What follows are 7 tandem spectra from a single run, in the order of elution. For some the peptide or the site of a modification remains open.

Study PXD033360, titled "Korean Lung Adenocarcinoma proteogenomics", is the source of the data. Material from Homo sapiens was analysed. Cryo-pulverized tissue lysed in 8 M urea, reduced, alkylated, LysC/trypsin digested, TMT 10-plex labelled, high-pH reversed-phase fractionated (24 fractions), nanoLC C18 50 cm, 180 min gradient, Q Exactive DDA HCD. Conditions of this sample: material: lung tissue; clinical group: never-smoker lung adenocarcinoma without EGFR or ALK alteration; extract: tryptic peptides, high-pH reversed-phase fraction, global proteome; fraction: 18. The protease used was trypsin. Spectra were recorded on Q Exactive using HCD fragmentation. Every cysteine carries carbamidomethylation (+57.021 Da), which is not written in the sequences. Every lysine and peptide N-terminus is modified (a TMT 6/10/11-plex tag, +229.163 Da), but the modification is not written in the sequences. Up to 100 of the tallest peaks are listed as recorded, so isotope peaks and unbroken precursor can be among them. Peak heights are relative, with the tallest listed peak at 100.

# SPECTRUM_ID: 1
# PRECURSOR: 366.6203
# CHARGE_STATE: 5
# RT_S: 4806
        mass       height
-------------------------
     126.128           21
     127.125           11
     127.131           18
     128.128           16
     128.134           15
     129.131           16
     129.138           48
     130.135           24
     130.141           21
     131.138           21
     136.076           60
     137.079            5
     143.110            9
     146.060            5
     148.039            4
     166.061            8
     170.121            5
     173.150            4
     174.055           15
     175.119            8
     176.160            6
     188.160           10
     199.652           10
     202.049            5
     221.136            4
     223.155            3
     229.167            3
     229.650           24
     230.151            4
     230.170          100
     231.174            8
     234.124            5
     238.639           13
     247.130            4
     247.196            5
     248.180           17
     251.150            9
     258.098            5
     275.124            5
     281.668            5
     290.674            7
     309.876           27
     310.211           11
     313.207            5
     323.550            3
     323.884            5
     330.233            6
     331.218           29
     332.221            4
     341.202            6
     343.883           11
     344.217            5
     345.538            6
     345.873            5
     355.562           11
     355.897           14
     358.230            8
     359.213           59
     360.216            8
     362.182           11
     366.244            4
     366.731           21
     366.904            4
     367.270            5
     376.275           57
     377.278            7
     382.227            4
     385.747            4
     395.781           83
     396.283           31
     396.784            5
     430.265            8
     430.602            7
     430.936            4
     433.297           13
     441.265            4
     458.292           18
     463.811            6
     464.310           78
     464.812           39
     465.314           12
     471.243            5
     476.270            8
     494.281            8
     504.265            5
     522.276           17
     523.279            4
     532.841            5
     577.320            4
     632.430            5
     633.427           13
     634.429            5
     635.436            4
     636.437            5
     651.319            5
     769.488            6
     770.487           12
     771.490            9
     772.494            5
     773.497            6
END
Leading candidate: EYEIHHGKK at M+1
P(correct): 98%
Peak identities: y1 at 376.275, y3^2 at 395.781, y4^2 at 464.310, y4^3 at 309.876, y5^2 at 532.841, y5^3 at 355.562, b1 at 359.213, b2 at 522.276, b3 at 651.319, b2-H2O at 504.265, a1 at 331.218, a2 at 494.281, internal-IH-CO at 223.155, internal-HH-CO at 247.130, internal-IH at 251.150, internal-HH at 275.124, immonium Y at 136.076, cleaved tag at 230.170, tag reporter at 126.128, tag reporter at 127.125, tag reporter at 127.131, tag reporter at 128.128, tag reporter at 128.134, tag reporter at 129.131, tag reporter at 129.138, tag reporter at 130.135, tag reporter at 130.141, tag reporter at 131.138, immonium Y M+1 at 137.079, cleaved tag M+1 at 231.174, y4^3 M+1 at 310.211, a1 M+1 at 332.221, y5^3 M+1 at 355.897, b1 M+1 at 360.216, y1 M+1 at 377.278, y3^2 M+1 at 396.283, y3^2 M+2 at 396.784, y4^2 M+1 at 464.812, y4^2 M+2 at 465.314, b2 M+1 at 523.279

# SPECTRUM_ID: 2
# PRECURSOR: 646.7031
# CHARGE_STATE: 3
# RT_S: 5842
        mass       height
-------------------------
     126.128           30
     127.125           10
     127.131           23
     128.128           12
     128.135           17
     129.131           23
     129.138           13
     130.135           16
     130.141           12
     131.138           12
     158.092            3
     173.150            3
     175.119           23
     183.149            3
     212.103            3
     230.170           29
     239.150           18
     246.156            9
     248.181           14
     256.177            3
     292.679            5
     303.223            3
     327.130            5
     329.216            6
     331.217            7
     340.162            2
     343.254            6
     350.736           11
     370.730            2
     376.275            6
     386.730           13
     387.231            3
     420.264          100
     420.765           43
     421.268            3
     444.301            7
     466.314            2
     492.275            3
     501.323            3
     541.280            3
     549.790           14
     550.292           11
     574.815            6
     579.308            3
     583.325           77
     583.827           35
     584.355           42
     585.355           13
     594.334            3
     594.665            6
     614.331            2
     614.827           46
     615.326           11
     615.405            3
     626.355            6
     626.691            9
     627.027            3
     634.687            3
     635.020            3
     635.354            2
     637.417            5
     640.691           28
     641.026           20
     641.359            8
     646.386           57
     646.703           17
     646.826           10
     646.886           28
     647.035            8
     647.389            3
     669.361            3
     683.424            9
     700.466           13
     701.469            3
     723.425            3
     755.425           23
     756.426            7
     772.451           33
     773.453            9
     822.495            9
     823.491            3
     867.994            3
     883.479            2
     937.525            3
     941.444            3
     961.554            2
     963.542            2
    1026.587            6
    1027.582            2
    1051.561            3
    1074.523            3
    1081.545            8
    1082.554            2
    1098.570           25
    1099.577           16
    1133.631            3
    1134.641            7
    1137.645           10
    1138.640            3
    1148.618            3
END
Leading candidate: LTGRDPNDVRPIQAR at M+1
P(correct): 99%
Peak identities: y1 at 175.119, y2 at 246.156, y5 at 584.355, y5^2 at 292.679, y6^2 at 370.730, y7^2 at 420.264, y10^2 at 583.325, b1 at 343.254, b2 at 444.301, b3 at 501.323, b4^2 at 329.216, b5 at 772.451, b5^2 at 386.730, b7^2 at 492.275, b8 at 1098.570, b8^2 at 549.790, y1-NH3 at 158.092, y6-NH3 at 723.425, y7-NH3 at 822.495, y8-NH3 at 937.525, y9-NH3 at 1051.561, y10-NH3 at 1148.618, y10-NH3^2 at 574.815, b5-NH3 at 755.425, b8-NH3 at 1081.545, b8-NH3^2 at 541.280, precursor-NH3^3 at 640.691, internal-PN at 212.103, internal-VR at 256.177, internal-DPN at 327.130, internal-VRPI at 466.314, cleaved tag at 230.170, tag reporter at 126.128, tag reporter at 127.125, tag reporter at 127.131, tag reporter at 128.128, tag reporter at 128.135, tag reporter at 129.131, tag reporter at 129.138, tag reporter at 130.135, tag reporter at 130.141, tag reporter at 131.138, b5^2 M+1 at 387.231, y7^2 M+1 at 420.765, y7^2 M+2 at 421.268, b8^2 M+1 at 550.292, y10^2 M+1 at 583.827, y5 M+1 at 585.355, precursor-NH3^3 M+1 at 641.026, precursor-NH3^3 M+2 at 641.359, b5-NH3 M+1 at 756.426, b5 M+1 at 773.453, y7-NH3 M+1 at 823.491, b8-NH3 M+1 at 1082.554, b8 M+1 at 1099.577

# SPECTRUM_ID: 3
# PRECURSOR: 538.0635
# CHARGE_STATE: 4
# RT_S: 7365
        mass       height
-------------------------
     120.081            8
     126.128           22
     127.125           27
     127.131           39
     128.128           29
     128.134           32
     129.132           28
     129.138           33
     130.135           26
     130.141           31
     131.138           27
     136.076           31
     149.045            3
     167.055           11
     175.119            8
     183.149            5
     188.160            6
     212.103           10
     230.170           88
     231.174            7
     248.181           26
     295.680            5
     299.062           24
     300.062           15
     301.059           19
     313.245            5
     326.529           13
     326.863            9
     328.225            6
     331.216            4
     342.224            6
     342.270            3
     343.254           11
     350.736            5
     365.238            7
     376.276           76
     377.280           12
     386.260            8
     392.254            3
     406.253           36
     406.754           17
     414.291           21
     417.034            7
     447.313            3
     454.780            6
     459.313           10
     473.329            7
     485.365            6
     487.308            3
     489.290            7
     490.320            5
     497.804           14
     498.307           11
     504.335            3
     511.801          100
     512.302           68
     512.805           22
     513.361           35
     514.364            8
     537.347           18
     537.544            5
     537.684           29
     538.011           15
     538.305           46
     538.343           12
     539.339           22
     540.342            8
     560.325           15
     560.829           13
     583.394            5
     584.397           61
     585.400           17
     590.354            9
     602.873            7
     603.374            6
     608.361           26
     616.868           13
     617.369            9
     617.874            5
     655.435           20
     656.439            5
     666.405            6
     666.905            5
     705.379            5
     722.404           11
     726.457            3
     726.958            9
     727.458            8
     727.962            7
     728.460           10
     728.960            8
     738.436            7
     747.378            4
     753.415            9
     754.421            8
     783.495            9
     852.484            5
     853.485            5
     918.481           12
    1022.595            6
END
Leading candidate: RTPVQPNPIVYM[+15.9949]MK at M+1
P(correct): 60%
Alternative assignments: RTPVQPNPIVYMM[+15.9949]K at M+1, 30%
Peak identities, taking the likeliest candidate: y1 at 376.276, b4^2 at 342.224, b5^2 at 406.253, b6^2 at 454.780, b7 at 1022.595, b7^2 at 511.801, b8^2 at 560.325, b9^2 at 616.868, b10^2 at 666.405, y3-CH4SO at 590.354, y4-CH4SO at 753.415, y5-CH4SO at 852.484, b9-NH3^2 at 608.361, immonium Y at 136.076, cleaved tag at 230.170, tag reporter at 126.128, tag reporter at 127.125, tag reporter at 127.131, tag reporter at 128.128, tag reporter at 128.134, tag reporter at 129.132, tag reporter at 129.138, tag reporter at 130.135, tag reporter at 130.141, tag reporter at 131.138, cleaved tag M+1 at 231.174, y1 M+1 at 377.280, b5^2 M+1 at 406.754, b7^2 M+1 at 512.302, b7^2 M+2 at 512.805, b8^2 M+1 at 560.829, b9^2 M+1 at 617.369, b9^2 M+2 at 617.874, b10^2 M+1 at 666.905, y4-CH4SO M+1 at 754.421, y5-CH4SO M+1 at 853.485

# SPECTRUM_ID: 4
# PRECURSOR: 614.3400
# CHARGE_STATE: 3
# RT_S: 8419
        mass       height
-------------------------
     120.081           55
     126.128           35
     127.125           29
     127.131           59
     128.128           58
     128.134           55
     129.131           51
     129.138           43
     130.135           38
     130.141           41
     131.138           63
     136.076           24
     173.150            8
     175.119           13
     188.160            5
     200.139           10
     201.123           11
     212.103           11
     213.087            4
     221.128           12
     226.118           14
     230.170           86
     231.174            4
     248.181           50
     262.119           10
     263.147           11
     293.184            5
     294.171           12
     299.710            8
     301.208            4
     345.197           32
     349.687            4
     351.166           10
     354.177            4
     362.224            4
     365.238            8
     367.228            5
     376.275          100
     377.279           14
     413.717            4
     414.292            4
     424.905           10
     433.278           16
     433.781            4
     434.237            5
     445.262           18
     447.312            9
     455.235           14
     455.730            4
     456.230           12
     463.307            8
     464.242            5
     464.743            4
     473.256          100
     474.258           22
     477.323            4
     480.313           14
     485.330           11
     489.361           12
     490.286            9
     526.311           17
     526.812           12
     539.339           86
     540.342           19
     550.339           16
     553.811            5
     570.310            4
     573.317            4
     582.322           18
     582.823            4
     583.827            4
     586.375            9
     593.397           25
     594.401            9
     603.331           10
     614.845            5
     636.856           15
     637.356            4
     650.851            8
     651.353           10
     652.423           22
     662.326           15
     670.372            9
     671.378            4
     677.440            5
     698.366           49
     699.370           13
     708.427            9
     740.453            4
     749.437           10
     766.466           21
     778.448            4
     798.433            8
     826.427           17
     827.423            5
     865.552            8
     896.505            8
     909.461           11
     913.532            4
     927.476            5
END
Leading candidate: DQPQQTFNIYK at M+1
P(correct): 99%
Peak identities: y1 at 376.275, y2 at 539.339, y3 at 652.423, y4 at 766.466, y5 at 913.532, b1 at 345.197, b2 at 473.256, b3 at 570.310, b4 at 698.366, b5 at 826.427, b6 at 927.476, y4-NH3 at 749.437, y5-NH3 at 896.505, b2-NH3 at 456.230, b6-H2O at 909.461, a2 at 445.262, a4 at 670.372, a5 at 798.433, internal-QP at 226.118, internal-FN at 262.119, internal-QPQ at 354.177, immonium F at 120.081, immonium Y at 136.076, cleaved tag at 230.170, tag reporter at 126.128, tag reporter at 127.125, tag reporter at 127.131, tag reporter at 128.128, tag reporter at 128.134, tag reporter at 129.131, tag reporter at 129.138, tag reporter at 130.135, tag reporter at 130.141, tag reporter at 131.138, cleaved tag M+1 at 231.174, y1 M+1 at 377.279, b2 M+1 at 474.258, y2 M+1 at 540.342, a4 M+1 at 671.378, b4 M+1 at 699.370

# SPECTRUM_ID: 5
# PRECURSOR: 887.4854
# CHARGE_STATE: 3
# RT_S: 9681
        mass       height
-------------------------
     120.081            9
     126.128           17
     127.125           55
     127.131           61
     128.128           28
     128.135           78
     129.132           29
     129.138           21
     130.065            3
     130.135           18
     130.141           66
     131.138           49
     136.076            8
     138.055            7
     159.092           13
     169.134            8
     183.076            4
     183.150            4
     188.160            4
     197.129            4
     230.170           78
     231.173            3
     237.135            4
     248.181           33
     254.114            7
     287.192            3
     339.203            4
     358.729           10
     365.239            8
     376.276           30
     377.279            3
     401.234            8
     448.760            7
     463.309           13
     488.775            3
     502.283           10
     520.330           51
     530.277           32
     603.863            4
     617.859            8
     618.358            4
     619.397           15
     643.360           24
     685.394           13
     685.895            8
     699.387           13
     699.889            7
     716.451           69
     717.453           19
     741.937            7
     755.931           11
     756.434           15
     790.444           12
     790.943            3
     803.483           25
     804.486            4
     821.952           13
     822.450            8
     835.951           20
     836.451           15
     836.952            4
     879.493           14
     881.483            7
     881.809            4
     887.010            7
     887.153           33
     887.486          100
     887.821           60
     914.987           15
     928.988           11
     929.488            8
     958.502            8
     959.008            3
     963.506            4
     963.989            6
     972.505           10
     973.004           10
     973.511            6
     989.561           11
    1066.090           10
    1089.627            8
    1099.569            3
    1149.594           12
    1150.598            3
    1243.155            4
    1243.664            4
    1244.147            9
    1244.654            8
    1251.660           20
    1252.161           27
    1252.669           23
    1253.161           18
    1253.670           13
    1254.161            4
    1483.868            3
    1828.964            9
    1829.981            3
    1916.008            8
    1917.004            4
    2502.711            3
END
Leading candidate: GNELPRPIQYLCWSPVGSK at M+1
P(correct): 99%
Peak identities: y1 at 376.276, y2 at 463.309, y3 at 520.330, y4 at 619.397, y5 at 716.451, y5^2 at 358.729, y6 at 803.483, y7 at 989.561, y8 at 1149.594, b1 at 287.192, b2 at 401.234, b3 at 530.277, b4 at 643.360, b6^2 at 448.760, b9^2 at 617.859, b10^2 at 699.387, b11^2 at 755.931, b12^2 at 835.951, b13^2 at 928.988, b14^2 at 972.505, b6-NH3 at 879.493, b7-NH3^2 at 488.775, b8-NH3 at 1089.627, b14-H2O^2 at 963.506, b14-NH3^2 at 963.989, a3 at 502.283, precursor-NH3^3 at 881.483, precursor^3 at 887.153, internal-PV-CO at 169.134, internal-PV at 197.129, internal-PIQ at 339.203, immonium Y at 136.076, immonium W at 159.092, cleaved tag at 230.170, tag reporter at 126.128, tag reporter at 127.125, tag reporter at 127.131, tag reporter at 128.128, tag reporter at 128.135, tag reporter at 129.132, tag reporter at 129.138, tag reporter at 130.135, tag reporter at 130.141, tag reporter at 131.138, cleaved tag M+1 at 231.173, y1 M+1 at 377.279, b9^2 M+1 at 618.358, b10^2 M+1 at 699.889, y5 M+1 at 717.453, b11^2 M+1 at 756.434, y6 M+1 at 804.486, b12^2 M+1 at 836.451, b12^2 M+2 at 836.952, precursor^3 M+1 at 887.486, precursor^3 M+2 at 887.821, b13^2 M+1 at 929.488, b14^2 M+1 at 973.004, b14^2 M+2 at 973.511, y8 M+1 at 1150.598

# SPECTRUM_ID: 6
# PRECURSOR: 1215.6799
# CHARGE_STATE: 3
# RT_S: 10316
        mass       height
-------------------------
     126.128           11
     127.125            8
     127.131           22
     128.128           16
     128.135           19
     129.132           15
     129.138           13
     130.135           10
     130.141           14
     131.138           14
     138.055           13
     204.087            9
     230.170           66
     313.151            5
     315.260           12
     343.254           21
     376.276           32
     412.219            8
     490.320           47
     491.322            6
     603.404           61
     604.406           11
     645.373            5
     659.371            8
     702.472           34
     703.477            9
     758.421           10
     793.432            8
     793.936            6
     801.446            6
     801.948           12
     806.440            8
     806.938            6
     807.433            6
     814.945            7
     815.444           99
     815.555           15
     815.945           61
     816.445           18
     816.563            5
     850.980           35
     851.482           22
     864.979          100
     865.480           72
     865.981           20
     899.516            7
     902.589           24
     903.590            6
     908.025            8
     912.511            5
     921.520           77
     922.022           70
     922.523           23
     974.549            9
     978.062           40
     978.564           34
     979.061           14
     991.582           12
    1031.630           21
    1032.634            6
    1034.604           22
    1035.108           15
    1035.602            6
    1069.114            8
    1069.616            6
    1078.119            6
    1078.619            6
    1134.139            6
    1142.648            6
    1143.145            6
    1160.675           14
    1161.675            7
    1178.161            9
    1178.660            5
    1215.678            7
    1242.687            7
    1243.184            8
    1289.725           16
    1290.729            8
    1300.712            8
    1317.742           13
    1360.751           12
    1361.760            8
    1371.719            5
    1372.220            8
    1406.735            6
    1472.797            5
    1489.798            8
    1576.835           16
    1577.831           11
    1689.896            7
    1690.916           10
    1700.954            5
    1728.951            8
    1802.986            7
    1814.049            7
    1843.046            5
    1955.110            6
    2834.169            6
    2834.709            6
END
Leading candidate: IYSLREPQTPTNVIILSEAEEESLVLNK at M+1
P(correct): 99%
Peak identities: y1 at 376.276, y2 at 490.320, y3 at 603.404, y4 at 702.472, y5 at 815.555, y6 at 902.589, y7 at 1031.630, y8 at 1160.675, y9 at 1289.725, y10 at 1360.751, y11 at 1489.798, y12 at 1576.835, y14 at 1802.986, b1 at 343.254, b6 at 991.582, b9 at 1317.742, b9^2 at 659.371, b11^2 at 758.421, b12^2 at 815.444, b13 at 1728.951, b13^2 at 864.979, b14^2 at 921.520, b15 at 1955.110, b15^2 at 978.062, b16^2 at 1034.604, b17^2 at 1078.119, b18^2 at 1142.648, b19^2 at 1178.161, b20^2 at 1242.687, b22^2 at 1371.719, b6-NH3 at 974.549, b9-NH3 at 1300.712, b12-H2O^2 at 806.440, b14-H2O^2 at 912.511, b17-H2O^2 at 1069.114, b23-NH3^2 at 1406.735, a1 at 315.260, a13 at 1700.954, internal-PTN at 313.151, internal-PTNV at 412.219, cleaved tag at 230.170, tag reporter at 126.128, tag reporter at 127.125, tag reporter at 127.131, tag reporter at 128.128, tag reporter at 128.135, tag reporter at 129.132, tag reporter at 129.138, tag reporter at 130.135, tag reporter at 130.141, tag reporter at 131.138, y2 M+1 at 491.322, y3 M+1 at 604.406, y4 M+1 at 703.477, b12-H2O^2 M+1 at 806.938, b12-H2O^2 M+2 at 807.433, b12^2 M+1 at 815.945, b12^2 M+2 at 816.445, y5 M+1 at 816.563, b13^2 M+1 at 865.480, b13^2 M+2 at 865.981, y6 M+1 at 903.590, b14^2 M+1 at 922.022, b14^2 M+2 at 922.523, b15^2 M+1 at 978.564, b15^2 M+2 at 979.061, y7 M+1 at 1032.634, b16^2 M+1 at 1035.108, b16^2 M+2 at 1035.602, b17-H2O^2 M+1 at 1069.616, b17^2 M+1 at 1078.619, b18^2 M+1 at 1143.145, y8 M+1 at 1161.675, b19^2 M+1 at 1178.660, b20^2 M+1 at 1243.184, y9 M+1 at 1290.729, y10 M+1 at 1361.760, b22^2 M+1 at 1372.220, y12 M+1 at 1577.831

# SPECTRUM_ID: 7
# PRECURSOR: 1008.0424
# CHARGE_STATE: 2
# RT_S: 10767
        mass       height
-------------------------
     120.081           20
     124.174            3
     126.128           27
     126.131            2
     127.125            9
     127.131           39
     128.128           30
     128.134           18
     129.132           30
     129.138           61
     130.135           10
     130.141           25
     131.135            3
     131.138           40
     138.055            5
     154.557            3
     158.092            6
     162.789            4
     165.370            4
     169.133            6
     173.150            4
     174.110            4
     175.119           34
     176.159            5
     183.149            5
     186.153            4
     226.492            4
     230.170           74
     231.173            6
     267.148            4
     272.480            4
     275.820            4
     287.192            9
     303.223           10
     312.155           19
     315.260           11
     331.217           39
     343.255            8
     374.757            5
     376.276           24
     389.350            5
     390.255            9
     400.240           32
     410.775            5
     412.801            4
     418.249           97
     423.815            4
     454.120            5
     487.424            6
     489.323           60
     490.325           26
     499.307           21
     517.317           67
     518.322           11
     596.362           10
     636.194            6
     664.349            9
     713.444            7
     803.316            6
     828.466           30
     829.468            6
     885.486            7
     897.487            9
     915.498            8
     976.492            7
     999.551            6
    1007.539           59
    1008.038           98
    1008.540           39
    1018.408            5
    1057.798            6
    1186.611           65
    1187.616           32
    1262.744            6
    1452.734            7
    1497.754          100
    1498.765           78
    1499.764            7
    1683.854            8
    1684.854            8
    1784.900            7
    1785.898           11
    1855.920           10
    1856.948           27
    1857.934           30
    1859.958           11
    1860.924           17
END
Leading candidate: TSVPVDSFFSLLTSER at M+1
P(correct): 85%
Alternative assignments: another sequence or form, 15%
Peak identities: y1 at 175.119, y10 at 1186.611, y13 at 1497.754, y15 at 1683.854, b1 at 331.217, b2 at 418.249, b3 at 517.317, b5 at 713.444, b6 at 828.466, b7 at 915.498, y1-NH3 at 158.092, b2-H2O at 400.240, b3-H2O at 499.307, b4-H2O at 596.362, b7-H2O at 897.487, a1 at 303.223, a2 at 390.255, a3 at 489.323, precursor^2 at 1007.539, internal-PVD at 312.155, immonium F at 120.081, cleaved tag at 230.170, tag reporter at 126.128, tag reporter at 126.131, tag reporter at 127.125, tag reporter at 127.131, tag reporter at 128.128, tag reporter at 128.134, tag reporter at 129.132, tag reporter at 129.138, tag reporter at 130.135, tag reporter at 130.141, tag reporter at 131.135, tag reporter at 131.138, cleaved tag M+1 at 231.173, a3 M+1 at 490.325, b3 M+1 at 518.322, b6 M+1 at 829.468, precursor^2 M+1 at 1008.038, precursor^2 M+2 at 1008.540, y10 M+1 at 1187.616, y13 M+1 at 1498.765, y13 M+2 at 1499.764, y15 M+1 at 1684.854